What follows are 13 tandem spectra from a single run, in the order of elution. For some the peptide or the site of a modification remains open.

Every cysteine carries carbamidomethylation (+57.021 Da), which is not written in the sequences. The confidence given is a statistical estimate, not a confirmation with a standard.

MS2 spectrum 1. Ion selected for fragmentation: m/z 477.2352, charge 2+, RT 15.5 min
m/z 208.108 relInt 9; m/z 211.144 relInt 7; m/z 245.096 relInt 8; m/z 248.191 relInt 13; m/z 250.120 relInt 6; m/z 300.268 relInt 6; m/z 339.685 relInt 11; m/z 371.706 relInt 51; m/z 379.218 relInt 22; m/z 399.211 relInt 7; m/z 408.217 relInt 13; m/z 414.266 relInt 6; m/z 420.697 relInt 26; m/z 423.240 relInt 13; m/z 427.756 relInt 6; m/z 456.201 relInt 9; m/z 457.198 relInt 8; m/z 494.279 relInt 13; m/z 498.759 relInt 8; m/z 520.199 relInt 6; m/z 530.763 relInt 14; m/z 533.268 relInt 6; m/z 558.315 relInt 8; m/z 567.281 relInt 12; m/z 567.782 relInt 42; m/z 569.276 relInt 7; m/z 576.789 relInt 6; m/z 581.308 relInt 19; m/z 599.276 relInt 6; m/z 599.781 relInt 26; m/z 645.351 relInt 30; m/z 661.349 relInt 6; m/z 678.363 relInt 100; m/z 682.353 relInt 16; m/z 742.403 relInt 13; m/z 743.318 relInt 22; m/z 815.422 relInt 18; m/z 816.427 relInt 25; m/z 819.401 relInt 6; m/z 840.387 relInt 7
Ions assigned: y2 (248.191), y5 (599.276), y7 (743.318), y8 (840.387), y8^2 (420.697), b2 (211.144), y4-H3PO4 (414.266), y6-H3PO4 (558.315), y7-H3PO4 (645.351), y8-H3PO4 (742.403), y8-H3PO4^2 (371.706)
Possible sequences: {"LPSGSPS(+79.97)PK(+4.03)": "60%", "LPSGS(+79.97)PSPK(+4.03)": "40%"}
Organism: Homo sapiens

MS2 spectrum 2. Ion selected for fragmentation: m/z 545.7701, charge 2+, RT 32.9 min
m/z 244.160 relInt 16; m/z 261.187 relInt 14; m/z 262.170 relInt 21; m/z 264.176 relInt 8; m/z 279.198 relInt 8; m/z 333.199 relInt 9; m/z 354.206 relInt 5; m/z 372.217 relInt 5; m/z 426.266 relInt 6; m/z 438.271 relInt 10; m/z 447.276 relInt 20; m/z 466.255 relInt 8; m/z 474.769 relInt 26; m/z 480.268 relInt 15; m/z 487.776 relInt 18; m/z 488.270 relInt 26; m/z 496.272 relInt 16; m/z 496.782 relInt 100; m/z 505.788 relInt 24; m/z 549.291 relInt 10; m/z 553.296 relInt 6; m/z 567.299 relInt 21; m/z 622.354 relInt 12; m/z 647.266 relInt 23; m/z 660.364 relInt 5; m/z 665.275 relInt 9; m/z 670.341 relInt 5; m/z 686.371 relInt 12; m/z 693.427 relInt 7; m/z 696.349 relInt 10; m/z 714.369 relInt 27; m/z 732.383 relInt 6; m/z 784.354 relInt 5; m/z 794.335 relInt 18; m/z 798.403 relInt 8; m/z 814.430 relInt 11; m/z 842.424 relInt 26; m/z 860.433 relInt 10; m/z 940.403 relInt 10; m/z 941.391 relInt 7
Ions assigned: y2 (279.198), y3 (426.266), y5 (660.364), b2 (264.176), b5 (665.275), b7 (940.403), y2-H2O (261.187), y2-NH3 (262.170), y4-NH3 (496.272), b3-H3PO4 (333.199), b4-H3PO4 (480.268), b5-H3PO4 (567.299), b5-H2O (647.266), b6-H3PO4 (714.369), b6-H2O (794.335), b7-H3PO4 (842.424), precursor-H3PO4^2 (496.782)
Possible sequences: {"R(+6.02)TS(+79.97)FSFQK(+4.03)": "95%"}
Modified residues: a heavy SILAC label on R1, phosphorylation on S3 and a SILAC label on K8
Monoisotopic mass: 1089.5253 Da
Mass error: +0.3 ppm
Bond coverage: 5 of 7
Organism: Homo sapiens

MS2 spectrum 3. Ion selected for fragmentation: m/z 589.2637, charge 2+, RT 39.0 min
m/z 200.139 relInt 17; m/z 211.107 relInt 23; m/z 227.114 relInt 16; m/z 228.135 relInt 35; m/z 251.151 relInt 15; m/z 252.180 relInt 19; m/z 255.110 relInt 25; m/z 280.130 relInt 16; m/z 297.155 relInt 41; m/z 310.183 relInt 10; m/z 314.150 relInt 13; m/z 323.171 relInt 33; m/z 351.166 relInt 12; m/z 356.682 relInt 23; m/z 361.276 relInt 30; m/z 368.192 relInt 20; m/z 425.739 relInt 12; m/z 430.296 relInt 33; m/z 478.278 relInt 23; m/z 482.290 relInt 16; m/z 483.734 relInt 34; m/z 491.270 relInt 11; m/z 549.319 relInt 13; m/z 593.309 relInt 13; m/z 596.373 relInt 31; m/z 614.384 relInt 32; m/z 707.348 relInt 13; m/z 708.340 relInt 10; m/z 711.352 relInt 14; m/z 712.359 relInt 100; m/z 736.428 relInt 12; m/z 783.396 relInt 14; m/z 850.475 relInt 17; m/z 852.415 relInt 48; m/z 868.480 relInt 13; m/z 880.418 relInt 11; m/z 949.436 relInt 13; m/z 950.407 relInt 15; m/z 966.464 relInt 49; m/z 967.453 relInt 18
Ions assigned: y3 (361.276), y6 (712.359), y6^2 (356.682), y7 (783.396), b2 (228.135), y4-H3PO4 (430.296), y6-H3PO4 (614.384), y8-H3PO4 (852.415), y9-H3PO4 (966.464), y9-H3PO4^2 (483.734), b2-NH3 (211.107), b3-H3PO4 (297.155), b4-H3PO4 (368.192), a2 (200.139)
Possible sequences: {"INS(+79.97)APSS(+79.97)PIK(+4.03)": "95%"}
Modified residues: phosphorylation on S3, phosphorylation on S7 and a SILAC label on K10
Monoisotopic mass: 1176.5131 Da
Mass error: -0.2 ppm
Bond coverage: 4 of 9
Organism: Homo sapiens

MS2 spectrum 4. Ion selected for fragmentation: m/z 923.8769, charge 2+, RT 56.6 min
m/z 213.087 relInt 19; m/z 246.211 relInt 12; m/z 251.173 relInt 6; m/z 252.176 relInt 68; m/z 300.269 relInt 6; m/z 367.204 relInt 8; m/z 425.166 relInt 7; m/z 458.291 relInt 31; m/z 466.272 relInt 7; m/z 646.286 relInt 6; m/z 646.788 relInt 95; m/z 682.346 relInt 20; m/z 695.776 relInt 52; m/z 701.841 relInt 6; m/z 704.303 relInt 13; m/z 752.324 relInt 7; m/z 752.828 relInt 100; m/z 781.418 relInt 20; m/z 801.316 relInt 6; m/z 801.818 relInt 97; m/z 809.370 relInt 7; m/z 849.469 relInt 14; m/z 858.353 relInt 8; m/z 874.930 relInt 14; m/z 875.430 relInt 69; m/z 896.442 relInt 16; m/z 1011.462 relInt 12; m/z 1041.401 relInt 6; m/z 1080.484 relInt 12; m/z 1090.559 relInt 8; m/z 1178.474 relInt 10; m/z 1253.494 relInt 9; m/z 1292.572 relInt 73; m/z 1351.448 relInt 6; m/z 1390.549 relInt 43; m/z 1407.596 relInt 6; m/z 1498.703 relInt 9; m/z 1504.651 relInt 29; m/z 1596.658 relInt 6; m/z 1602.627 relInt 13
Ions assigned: y8 (849.469), y11-H3PO4 (1090.559)
Possible sequences: {"FTS(+79.97)QDAST(+79.97)PASSELNK(+4.03)": "15%", "FTS(+79.97)QDAS(+79.97)TPASSELNK(+4.03)": "15%", "FT(+79.97)SQDAST(+79.97)PASSELNK(+4.03)": "10%", "FT(+79.97)SQDAS(+79.97)TPASSELNK(+4.03)": "10%"}

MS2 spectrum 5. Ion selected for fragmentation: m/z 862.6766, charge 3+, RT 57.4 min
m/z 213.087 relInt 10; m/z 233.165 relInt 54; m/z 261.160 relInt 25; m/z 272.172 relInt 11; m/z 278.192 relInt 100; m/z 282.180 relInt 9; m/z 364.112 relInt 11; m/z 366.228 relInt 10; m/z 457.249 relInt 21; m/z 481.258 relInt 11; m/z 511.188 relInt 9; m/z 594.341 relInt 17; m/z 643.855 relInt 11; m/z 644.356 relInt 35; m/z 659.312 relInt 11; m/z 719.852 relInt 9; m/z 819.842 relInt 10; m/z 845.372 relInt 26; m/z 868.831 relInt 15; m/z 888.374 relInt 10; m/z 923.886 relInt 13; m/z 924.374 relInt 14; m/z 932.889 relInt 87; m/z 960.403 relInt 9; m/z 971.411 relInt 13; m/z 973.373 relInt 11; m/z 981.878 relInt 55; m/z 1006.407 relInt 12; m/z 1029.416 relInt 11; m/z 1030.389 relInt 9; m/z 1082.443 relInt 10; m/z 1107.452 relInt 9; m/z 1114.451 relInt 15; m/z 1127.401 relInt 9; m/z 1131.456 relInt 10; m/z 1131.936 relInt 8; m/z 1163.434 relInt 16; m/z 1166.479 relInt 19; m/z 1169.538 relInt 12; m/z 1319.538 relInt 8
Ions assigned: y3 (457.249), y5 (659.312), y7 (845.372), y8 (960.403), y9 (1127.401), y15^2 (868.831), y17^2 (981.878), y20^2 (1163.434), b2 (261.160), y9-H3PO4 (1029.416), y10-H3PO4 (1166.479), y15-H3PO4^2 (819.842), y17-H3PO4^2 (932.889), y17-NH3^2 (973.373), y18-H3PO4^2 (1006.407), y20-H3PO4^2 (1114.451), a2 (233.165), internal FSEM(+15.99) (511.188)
Possible sequences: {"IFSEM(+15.99)PEGESAQHS(+79.97)DGESDFER(+6.02)": "90%"}
Modified residues: oxidation on M5, phosphorylation on S14 and a heavy SILAC label on R22
Monoisotopic mass: 2584.9997 Da
Mass error: +3.2 ppm
Bond coverage: 8 of 21
Organism: Homo sapiens

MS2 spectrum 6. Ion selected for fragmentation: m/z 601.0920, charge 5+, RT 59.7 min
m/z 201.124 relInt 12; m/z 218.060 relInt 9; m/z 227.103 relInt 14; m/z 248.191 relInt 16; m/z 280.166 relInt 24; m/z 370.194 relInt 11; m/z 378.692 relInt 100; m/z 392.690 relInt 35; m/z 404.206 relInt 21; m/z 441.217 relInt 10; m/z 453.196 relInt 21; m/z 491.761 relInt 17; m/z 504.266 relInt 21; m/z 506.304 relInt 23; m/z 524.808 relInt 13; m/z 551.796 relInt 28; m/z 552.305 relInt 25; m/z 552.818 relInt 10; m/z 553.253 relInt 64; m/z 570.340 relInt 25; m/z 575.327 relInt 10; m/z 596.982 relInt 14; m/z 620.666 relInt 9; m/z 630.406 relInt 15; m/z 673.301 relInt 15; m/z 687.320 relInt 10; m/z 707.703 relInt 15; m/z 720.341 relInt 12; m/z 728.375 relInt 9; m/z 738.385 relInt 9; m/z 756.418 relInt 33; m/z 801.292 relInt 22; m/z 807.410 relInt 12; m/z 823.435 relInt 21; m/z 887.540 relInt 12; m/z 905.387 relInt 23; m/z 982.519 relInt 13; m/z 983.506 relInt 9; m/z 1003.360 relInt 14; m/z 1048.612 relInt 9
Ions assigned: none
Possible sequences: none found

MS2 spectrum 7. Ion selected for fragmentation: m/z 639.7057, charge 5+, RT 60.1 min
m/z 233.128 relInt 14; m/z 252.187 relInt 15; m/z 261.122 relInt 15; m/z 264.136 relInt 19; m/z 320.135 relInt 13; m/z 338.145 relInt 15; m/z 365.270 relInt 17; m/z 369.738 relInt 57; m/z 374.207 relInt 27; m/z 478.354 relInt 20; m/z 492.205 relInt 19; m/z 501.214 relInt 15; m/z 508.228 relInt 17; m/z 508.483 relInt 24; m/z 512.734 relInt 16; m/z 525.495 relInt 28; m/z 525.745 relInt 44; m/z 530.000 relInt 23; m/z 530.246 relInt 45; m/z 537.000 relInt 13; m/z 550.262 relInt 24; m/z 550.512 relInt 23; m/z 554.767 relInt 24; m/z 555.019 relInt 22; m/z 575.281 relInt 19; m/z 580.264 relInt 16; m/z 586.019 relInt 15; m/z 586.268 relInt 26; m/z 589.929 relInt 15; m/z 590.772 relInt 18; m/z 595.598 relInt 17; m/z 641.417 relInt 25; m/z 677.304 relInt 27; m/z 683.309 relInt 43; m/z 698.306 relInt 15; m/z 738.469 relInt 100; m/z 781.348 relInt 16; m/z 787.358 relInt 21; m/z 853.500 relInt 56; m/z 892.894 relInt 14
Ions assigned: y2 (252.187), y3 (365.270), y4 (478.354), y5 (641.417), y6 (738.469), y6^2 (369.738), y7 (853.500), b3 (338.145), b9^2 (501.214), b16^2 (892.894), b16^3 (595.598), b21^3 (781.348), b3-H2O (320.135), b9-H2O^2 (492.205), b13-H2O^2 (698.306), internal PY-CO (233.128), internal PY (261.122), internal PYL (374.207), internal PEVSH (550.262)
Possible sequences: {"EAHHSNTHSPEVSHPHPPS(+79.97)PVDPYLLTK(+4.03)": "45%", "EAHHSNTHS(+79.97)PEVSHPHPPSPVDPYLLTK(+4.03)": "25%", "EAHHSNTHSPEVS(+79.97)HPHPPSPVDPYLLTK(+4.03)": "5%"}

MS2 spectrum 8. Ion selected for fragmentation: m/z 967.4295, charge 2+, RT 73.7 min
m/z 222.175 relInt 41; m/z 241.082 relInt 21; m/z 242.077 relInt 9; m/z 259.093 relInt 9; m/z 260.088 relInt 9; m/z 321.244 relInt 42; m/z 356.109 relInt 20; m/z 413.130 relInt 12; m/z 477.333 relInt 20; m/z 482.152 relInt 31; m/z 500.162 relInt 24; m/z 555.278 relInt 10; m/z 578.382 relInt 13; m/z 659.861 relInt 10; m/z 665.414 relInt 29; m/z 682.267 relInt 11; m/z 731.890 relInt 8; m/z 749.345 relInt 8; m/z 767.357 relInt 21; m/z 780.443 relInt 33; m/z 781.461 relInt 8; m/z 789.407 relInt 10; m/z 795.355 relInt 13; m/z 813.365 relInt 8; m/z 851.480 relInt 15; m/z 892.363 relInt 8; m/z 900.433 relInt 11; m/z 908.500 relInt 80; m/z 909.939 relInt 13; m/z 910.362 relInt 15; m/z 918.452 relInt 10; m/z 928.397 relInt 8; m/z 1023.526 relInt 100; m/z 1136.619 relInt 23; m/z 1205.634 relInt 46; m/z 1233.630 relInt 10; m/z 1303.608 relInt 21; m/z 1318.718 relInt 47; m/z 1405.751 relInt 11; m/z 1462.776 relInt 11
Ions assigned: y2 (222.175), y3 (321.244), y5 (477.333), y6 (578.382), y7 (665.414), y8 (780.443), y9 (851.480), y10 (908.500), y11 (1023.526), y12 (1136.619), y13 (1303.608), b2 (259.093), y13-H3PO4 (1205.634), y14-H3PO4 (1318.718), y14-H3PO4^2 (659.861), y15-H3PO4 (1405.751), y16-H3PO4 (1462.776), y16-H3PO4^2 (731.890), y17-H3PO4^2 (789.407), b2-H2O (241.082), b3-H2O (356.109), b4-H2O (413.130), b5-H2O (500.162), b8-H3PO4 (813.365), b9-H3PO4 (928.397), precursor-H3PO4^2 (918.452), internal DGS-H2O (242.077), internal DGS (260.088)
Possible sequences: {"EEDGSLS(+79.97)LDGADSTGVVAK(+4.03)": "99%"}
Modified residues: phosphorylation on S7 and a SILAC label on K19
Monoisotopic mass: 1932.8503 Da
Mass error: -3.0 ppm
Bond coverage: 12 of 18
Organism: Homo sapiens

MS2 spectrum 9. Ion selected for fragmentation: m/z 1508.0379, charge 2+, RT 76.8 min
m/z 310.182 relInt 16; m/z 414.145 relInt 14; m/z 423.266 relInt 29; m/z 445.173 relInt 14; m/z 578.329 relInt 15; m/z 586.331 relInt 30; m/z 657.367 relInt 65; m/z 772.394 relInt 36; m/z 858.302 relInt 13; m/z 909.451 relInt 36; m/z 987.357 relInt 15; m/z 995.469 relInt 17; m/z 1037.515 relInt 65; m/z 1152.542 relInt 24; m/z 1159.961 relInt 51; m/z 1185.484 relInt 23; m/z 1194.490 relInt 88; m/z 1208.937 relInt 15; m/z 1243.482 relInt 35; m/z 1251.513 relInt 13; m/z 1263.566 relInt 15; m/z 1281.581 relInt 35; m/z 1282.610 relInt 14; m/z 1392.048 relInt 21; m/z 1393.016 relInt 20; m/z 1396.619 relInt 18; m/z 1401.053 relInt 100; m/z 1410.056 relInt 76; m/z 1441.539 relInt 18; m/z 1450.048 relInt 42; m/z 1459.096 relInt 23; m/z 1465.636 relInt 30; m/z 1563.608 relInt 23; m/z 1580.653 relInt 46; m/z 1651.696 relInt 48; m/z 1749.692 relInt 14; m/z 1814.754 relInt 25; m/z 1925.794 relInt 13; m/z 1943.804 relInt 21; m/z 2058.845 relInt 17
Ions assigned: y2 (310.182), y3 (423.266), y4 (586.331), y5 (657.367), y6 (772.394), y7 (909.451), y8 (1037.515), y9 (1152.542), y10 (1281.581), y11 (1396.619), y12 (1563.608), y10-H2O (1263.566), y12-H3PO4 (1465.636), y13-H3PO4 (1580.653), y14-H3PO4 (1651.696), y15-H3PO4 (1814.754), y16-H3PO4 (1943.804), y17-H3PO4 (2058.845), y20-H3PO4^2 (1243.482), b4-H2O (414.145)
Possible sequences: {"EGMNPS(+79.97)YDEYADS(+79.97)DEDQHDAYLER(+6.02)": "95%"}
Modified residues: phosphorylation on S6, phosphorylation on S13 and a heavy SILAC label on R24
Monoisotopic mass: 3014.0570 Da
Mass error: +1.4 ppm
Bond coverage: 11 of 23
Organism: Homo sapiens

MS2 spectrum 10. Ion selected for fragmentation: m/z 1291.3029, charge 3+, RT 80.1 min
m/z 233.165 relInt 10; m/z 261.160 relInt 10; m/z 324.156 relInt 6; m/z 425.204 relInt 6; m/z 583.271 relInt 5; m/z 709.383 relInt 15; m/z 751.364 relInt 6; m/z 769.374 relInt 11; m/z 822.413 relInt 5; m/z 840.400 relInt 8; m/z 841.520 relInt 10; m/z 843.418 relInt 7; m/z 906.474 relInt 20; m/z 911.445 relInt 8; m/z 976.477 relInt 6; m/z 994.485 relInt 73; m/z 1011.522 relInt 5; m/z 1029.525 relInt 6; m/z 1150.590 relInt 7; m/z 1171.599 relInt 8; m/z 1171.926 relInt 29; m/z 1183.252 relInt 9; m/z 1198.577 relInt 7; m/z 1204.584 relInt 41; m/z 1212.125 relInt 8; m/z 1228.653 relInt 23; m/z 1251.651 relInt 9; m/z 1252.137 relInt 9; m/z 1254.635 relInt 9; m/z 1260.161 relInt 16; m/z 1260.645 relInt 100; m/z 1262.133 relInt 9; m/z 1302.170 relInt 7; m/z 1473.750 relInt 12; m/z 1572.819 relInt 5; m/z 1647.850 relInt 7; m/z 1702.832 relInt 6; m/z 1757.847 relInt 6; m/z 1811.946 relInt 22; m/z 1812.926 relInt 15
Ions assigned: y6 (709.383), y7 (841.520), y14 (1473.750), y15 (1572.819), y18 (1811.946), y18^2 (906.474), y25^2 (1212.125), y26^2 (1260.645), y36^2 (1757.847), y37^3 (1204.584), b2 (261.160), b8 (843.418), b10 (1029.525), b12 (1171.599), y26-CH4SO^2 (1228.653), y26-H2O^2 (1251.651), y26-NH3^2 (1252.137), y27-H3PO4^2 (1302.170), b10-H2O (1011.522), b13-H3PO4 (1254.635), a2 (233.165), internal PPE (324.156), internal PPET (425.204), internal PPETSA (583.271)
Possible sequences: {"IFPPETSASVAAT(+79.97)PPPSTASAPAAVNSSASADK(+4.03)PLSNM(+15.99)K(+4.03)": "85%"}
Modified residues: phosphorylation on T13, a SILAC label on K33, oxidation on M38 and a SILAC label on K39
Monoisotopic mass: 3870.8838 Da
Mass error: +0.8 ppm
Bond coverage: 12 of 38
Organism: Homo sapiens

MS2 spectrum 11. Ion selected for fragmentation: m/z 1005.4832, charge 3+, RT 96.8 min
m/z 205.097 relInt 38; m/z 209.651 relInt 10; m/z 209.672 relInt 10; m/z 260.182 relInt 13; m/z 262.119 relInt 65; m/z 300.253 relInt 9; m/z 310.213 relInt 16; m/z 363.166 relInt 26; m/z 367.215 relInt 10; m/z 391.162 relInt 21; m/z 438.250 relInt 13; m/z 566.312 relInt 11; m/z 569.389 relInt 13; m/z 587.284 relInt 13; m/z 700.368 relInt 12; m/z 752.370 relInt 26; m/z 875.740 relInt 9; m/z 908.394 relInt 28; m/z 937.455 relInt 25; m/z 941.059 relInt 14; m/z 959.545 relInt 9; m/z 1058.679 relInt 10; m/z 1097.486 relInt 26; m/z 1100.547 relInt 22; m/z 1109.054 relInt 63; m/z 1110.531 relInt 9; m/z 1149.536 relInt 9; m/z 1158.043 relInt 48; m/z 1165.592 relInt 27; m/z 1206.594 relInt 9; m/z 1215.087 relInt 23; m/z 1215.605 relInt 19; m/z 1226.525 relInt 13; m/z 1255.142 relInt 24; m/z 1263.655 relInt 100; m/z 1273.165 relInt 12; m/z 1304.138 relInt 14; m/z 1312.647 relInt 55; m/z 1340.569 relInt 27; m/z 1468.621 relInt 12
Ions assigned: y3 (367.215), y4 (438.250), y5 (566.312), y7 (752.370), y9 (937.455), y10 (1097.486), y11 (1226.525), y12 (1340.569), y13 (1468.621), y20^2 (1158.043), y23^2 (1312.647), b2 (205.097), b3 (262.119), b4 (391.162), b6 (587.284), b7 (700.368), b9 (959.545), y20-H3PO4^2 (1109.054), y20-NH3^2 (1149.536), y21-H3PO4^2 (1165.592), y23-H3PO4^2 (1263.655), y23-NH3^2 (1304.138), a4 (363.166), internal PR(+6.02) (260.182), internal PVL (310.213), internal PVLPR(+6.02) (569.389)
Possible sequences: {"GFGEPVLPR(+6.02)PPS(+79.97)LIQNECGQGEQASEK(+4.03)": "99%"}
Modified residues: a heavy SILAC label on R9, phosphorylation on S12 and a SILAC label on K27
Monoisotopic mass: 3013.4250 Da
Mass error: +0.9 ppm
Bond coverage: 15 of 26
Organism: Homo sapiens

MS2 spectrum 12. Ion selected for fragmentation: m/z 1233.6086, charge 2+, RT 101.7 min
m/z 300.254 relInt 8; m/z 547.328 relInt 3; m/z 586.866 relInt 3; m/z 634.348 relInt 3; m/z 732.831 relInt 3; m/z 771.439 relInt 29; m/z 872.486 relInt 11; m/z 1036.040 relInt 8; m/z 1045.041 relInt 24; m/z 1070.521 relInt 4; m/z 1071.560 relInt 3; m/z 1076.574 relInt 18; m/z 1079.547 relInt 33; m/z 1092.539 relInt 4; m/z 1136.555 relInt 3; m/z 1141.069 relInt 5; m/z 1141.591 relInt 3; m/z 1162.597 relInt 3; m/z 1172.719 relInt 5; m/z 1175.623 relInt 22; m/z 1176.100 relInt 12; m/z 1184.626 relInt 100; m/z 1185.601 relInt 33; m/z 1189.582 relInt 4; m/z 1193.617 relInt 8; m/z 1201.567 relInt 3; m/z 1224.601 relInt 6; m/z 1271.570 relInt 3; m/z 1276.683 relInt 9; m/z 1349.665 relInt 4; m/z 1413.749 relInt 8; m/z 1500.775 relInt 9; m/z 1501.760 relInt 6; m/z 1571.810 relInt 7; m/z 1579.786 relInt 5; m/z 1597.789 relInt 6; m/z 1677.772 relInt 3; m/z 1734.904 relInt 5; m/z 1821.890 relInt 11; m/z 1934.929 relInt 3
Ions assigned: y7 (771.439), y8 (872.486), y10 (1076.574), y11 (1175.623), y12 (1276.683), y13 (1413.749), y14 (1500.775), y15 (1571.810), y16 (1734.904), y17 (1821.890), y20^2 (1045.041), y20-H2O^2 (1036.040), y21-H3PO4^2 (1079.547), b6-H3PO4 (547.328), b7-H3PO4 (634.348), b11-H3PO4 (1092.539), b12-H3PO4 (1193.617), b14-H3PO4 (1349.665), b16-H3PO4 (1597.789), b16-H2O (1677.772), precursor-H3PO4^2 (1184.626), precursor-H2O^2 (1224.601)
Possible sequences: {"PIS(+79.97)PGLSYASHTVGFTPPTSLTR": "98%"}
Modified residues: phosphorylation on S3
Monoisotopic mass: 2465.1992 Da
Mass error: +1.4 ppm
Bond coverage: 11 of 22
Organism: Homo sapiens

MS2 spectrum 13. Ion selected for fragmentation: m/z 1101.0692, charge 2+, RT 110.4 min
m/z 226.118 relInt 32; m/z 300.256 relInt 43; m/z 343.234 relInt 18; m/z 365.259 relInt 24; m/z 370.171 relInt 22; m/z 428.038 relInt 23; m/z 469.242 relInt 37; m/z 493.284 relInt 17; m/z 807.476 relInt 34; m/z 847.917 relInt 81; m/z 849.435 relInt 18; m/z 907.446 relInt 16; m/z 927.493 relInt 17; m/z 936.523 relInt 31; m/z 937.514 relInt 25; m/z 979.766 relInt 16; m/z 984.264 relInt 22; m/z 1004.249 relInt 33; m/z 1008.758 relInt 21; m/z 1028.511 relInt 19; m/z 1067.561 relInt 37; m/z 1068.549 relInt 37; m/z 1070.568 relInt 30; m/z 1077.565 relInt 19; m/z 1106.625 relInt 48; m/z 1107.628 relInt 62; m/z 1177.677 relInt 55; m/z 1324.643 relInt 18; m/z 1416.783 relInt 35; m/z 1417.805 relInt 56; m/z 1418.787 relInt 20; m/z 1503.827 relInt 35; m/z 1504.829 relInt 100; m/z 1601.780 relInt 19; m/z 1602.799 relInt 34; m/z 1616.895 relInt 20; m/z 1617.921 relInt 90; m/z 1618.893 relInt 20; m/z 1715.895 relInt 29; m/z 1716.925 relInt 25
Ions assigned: y3 (365.259), y8 (807.476), y9 (936.523), y11 (1106.625), y12 (1177.677), y16 (1601.780), y15-H3PO4 (1416.783), y16-H3PO4 (1503.827), y17-H3PO4 (1616.895), y17-NH3^2 (849.435), y21-NH3^2 (1028.511), b5-H2O (370.171), b6-H2O (469.242), y11 isotope (1107.628)
Possible sequences: {"AGSATVLSGS(+79.97)IAGLEGGSQLALR(+6.02)": "70%", "AGSATVLS(+79.97)GSIAGLEGGSQLALR(+6.02)": "20%"}
Organism: Homo sapiens

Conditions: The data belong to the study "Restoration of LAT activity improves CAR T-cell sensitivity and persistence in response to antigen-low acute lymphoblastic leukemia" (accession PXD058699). Taxon: Homo sapiens. The study asks why CD22BBz CAR T-cells respond poorly to antigen-low leukemia, using SILAC phosphoproteomics. CD22BBz CAR Jurkat cells were co-incubated for 15 minutes with NALM6 cells expressing wild-type or low CD22. Heavy and light CAR-Jurkat cells were mixed per replicate, with label-flip in two of four replicates. Conditions of this sample: strain: Jurkat (CD22BBz CAR clone) co-incubated with NALM6; material: cells; time: 15 min co-incubation; extract: phosphopeptides (TiO2 and Fe-NTA enrichment); fraction: high pH fraction 5. The protease used was trypsin. Data were collected with HCD fragmentation on Q Exactive HF-X.